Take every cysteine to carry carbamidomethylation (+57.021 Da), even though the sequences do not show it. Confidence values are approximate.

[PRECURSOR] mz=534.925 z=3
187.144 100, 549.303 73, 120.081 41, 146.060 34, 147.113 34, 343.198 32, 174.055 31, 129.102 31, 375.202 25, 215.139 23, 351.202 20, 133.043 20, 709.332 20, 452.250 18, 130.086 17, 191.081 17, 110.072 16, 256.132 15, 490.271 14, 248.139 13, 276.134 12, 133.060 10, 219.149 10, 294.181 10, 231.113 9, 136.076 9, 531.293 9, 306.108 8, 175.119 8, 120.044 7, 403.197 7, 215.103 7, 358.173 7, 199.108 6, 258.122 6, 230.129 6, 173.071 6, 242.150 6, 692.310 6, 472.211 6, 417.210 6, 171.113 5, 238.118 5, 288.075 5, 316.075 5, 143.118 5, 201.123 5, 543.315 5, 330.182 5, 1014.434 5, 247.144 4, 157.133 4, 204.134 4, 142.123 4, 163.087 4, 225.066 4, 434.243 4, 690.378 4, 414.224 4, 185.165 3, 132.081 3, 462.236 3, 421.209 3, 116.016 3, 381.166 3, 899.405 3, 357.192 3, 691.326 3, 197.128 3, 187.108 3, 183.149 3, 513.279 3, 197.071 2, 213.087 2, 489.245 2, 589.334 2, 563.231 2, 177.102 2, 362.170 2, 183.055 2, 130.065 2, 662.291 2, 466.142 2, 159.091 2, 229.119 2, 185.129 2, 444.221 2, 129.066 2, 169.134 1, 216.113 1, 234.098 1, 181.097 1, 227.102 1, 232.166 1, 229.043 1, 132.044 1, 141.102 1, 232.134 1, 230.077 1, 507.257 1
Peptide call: TIQFVDW(kyn)CPTGFK
Assignment confidence: 90%
Competing matches: n/a
Mods: oxidation to kynurenine on W7
Calculated monoisotopic mass: 1601.7548 Da
Bond coverage: 11 of 12
Neutral mass: 1601.753 Da
Fragment ions:
- a2+, 187.144
- y5+, 549.303
- imm. F, 120.081
- y1+, 147.113
- b3+, 343.198
- y1-H2O+, 129.102
- QFV internal, 375.202
- b2+, 215.139
- y3+, 351.202
- imm. C(cam), 133.043
- y6+, 709.332
- y4+, 452.250
- y1-NH3+, 130.086
- b4+, 490.271
- QF-CO internal, 248.139
- QF internal, 276.134
- FV-CO internal, 219.149
- y2+, 294.181
- y5-H2O+, 531.293
- DW(kyn) internal, 306.108
- PTGF internal, 403.197
- VD internal, 215.103
- PT internal, 199.108
- IQ internal, 242.150
- y6-NH3+, 692.310
- PT-CO internal, 171.113
- y8+, 1014.434
- FV internal, 247.144
- y4-H2O+, 434.243
- y7+, 899.405
- y6-H2O+, 691.326
- b2-H2O+, 197.128
- VD-CO internal, 187.108
- b5+, 589.334
- FVD internal, 362.170
- DW(kyn)C internal, 466.142
- imm. W, 159.091
- PT-H2O internal, 181.097

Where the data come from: The study's record names Spodoptera frugiperda and Trichoplusia ni. The sample: strain: Sf21; material: cells; extract: tryptic peptides, high pH reversed-phase prefractionated; method: MaxQuant Andromeda peak list, HCD FTMS. Proteins were cut into peptides with trypsin. Where isotope peaks gave a fragment's charge, it was converted to its singly charged m/z.